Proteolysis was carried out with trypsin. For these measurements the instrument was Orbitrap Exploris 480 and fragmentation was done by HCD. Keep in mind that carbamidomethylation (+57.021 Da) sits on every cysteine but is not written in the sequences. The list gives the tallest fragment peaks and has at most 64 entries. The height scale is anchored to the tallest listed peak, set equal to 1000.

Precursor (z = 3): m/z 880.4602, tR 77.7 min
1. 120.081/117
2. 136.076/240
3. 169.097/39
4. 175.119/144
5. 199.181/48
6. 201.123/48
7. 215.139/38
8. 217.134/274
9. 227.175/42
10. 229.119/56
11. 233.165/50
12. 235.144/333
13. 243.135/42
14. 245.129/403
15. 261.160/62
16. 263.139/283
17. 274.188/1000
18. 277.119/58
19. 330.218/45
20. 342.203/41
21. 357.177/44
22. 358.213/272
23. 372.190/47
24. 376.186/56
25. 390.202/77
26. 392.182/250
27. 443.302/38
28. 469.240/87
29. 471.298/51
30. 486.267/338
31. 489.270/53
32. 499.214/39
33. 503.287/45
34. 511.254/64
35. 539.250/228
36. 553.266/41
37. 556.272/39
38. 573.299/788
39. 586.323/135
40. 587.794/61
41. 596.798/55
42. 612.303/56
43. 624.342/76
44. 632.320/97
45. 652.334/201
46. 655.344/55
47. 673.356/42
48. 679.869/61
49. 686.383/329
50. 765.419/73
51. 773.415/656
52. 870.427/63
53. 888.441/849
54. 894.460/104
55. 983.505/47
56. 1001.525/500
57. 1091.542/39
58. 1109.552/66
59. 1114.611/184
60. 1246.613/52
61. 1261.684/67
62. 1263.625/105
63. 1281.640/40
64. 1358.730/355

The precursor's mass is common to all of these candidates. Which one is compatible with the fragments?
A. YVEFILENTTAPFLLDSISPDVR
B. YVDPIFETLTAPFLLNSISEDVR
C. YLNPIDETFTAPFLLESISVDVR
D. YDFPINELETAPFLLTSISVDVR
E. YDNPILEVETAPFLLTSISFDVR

Option A.

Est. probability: 99%
What each peak is:
- immonium F, 120.081
- immonium Y, 136.076
- int. AP, 169.097
- y1, 175.119
- int. IL-CO, 199.181
- int. SI, 201.123
- int. LE-CO, 215.139
- int. IL, 227.175
- int. VE, 229.119
- int. FI-CO, 233.165
- a2, 235.144
- int. LE, 243.135
- b2-H2O, 245.129
- int. FI, 261.160
- b2, 263.139
- y2, 274.188
- int. EF, 277.119
- int. LLD, 342.203
- int. LEN, 357.177
- int. PFL, 358.213
- y3-NH3, 372.190
- int. VEF, 376.186
- int. EFI, 390.202
- b3, 392.182
- y4-NH3, 469.240
- int. PFLL, 471.298
- y4, 486.267
- int. VEFI, 489.270
- int. EFIL, 503.287
- a4, 511.254
- b4, 539.250
- y5-NH3, 556.272
- y5, 573.299
- int. PFLLD, 586.323
- a5, 624.342
- b5, 652.334
- int. PFLLDS, 673.356
- y12(2+), 679.869
- y6, 686.383
- b6, 765.419
- y7, 773.415
- y8-H2O, 870.427
- y8, 888.441
- b7, 894.460
- y9, 1001.525
- b9-H2O, 1091.542
- b9, 1109.552
- y10, 1114.611
- y11, 1261.684
- b11-H2O, 1263.625
- b11, 1281.640
- y12, 1358.730